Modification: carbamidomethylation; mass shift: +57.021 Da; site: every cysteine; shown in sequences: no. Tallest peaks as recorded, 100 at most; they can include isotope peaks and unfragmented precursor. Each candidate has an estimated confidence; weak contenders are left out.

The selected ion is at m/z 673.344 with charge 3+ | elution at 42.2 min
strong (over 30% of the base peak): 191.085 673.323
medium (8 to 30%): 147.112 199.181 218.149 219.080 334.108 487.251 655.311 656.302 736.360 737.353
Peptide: M(+15.99)ADLETAGELRPTQASLAK (60%)
What each peak is: y1 at 147.112, a2 at 191.085, y2 at 218.149, b2 at 219.080, b3 at 334.108

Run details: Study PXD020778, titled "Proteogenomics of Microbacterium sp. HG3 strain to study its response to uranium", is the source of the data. The sample was obtained from Microbacterium sp. Sample conditions: strain: HG3. Digest: trypsin. Instrument used: Q Exactive HF.